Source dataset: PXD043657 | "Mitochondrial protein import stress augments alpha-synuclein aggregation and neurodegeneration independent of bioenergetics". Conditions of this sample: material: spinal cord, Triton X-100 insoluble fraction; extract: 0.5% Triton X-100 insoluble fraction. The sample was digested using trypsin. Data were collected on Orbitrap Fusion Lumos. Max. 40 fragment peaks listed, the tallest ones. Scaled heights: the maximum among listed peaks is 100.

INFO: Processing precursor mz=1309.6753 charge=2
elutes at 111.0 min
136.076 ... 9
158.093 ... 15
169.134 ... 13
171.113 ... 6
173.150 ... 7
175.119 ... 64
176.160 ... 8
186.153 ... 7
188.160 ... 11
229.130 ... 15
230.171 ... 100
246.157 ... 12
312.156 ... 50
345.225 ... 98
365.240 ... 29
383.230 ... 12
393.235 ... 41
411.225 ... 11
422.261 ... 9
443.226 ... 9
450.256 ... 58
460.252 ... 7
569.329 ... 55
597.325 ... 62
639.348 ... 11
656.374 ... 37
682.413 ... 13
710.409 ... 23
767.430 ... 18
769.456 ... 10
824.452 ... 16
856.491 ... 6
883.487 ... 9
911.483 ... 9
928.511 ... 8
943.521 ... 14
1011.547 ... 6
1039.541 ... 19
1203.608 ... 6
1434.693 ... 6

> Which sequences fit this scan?
(tmt)-YGFLGGSQYSGSLESSIPVDVAR, 99%

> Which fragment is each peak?
- imm. Y, 136.076
- y(1)-NH3, 158.093
- int(LG), 171.113
- y(1), 175.119
- y(2)-NH3, 229.130
- cleaved tag, 230.171
- y(2), 246.157
- int(PVD), 312.156
- y(3), 345.225
- a(1), 365.240
- b(1), 393.235
- int(PVDV), 411.225
- a(2), 422.261
- y(4)-NH3, 443.226
- b(2), 450.256
- y(4), 460.252
- a(3), 569.329
- b(3), 597.325
- y(6)-NH3, 639.348
- y(6), 656.374
- a(4), 682.413
- b(4), 710.409
- b(5), 767.430
- y(7), 769.456
- b(6), 824.452
- y(8), 856.491
- a(7), 883.487
- b(7), 911.483
- y(9), 943.521
- a(8), 1011.547
- b(8), 1039.541